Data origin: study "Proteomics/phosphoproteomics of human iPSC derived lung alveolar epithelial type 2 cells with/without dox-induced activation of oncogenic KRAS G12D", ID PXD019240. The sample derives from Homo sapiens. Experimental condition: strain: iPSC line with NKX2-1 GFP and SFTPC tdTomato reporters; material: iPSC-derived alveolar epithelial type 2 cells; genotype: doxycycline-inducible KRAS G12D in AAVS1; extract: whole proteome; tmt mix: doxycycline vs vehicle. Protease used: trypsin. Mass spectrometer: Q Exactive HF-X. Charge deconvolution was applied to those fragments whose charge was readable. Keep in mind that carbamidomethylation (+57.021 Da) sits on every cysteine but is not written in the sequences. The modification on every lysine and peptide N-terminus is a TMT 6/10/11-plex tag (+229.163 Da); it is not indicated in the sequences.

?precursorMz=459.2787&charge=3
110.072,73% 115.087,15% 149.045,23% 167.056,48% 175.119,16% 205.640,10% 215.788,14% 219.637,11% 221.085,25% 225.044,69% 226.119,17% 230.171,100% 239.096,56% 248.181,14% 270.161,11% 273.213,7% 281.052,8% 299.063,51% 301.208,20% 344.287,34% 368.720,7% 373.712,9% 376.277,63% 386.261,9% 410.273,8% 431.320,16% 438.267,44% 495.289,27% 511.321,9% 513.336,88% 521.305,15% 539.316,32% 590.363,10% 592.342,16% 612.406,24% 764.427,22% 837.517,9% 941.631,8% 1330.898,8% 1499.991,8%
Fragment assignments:
H immonium	110.072
b2(2+)	219.637
int. PQ	226.119
intact tag	230.171
b3(2+)	270.161
a1	273.213
b1	301.208
b5-H2O(2+)	373.712
y1	376.277
a2	410.273
b2	438.267
a3	511.321
y2	513.336
b3-H2O	521.305
b3	539.316
y3	612.406
b5	764.427
y5	837.517
Proposed peptide: AHTPQVHK (confidence 99%)
PTMs: only the fixed ones; Chemical formula: C56[13C]8H104N16[15N]2O15; Calculated monoisotopic mass: 1374.8138 Da; Matched intensity: 53%; Bond coverage: 6 of 7; Species: Homo sapiens; Neutral mass: 1374.814 Da; Stretches of unproven order: P4-Q5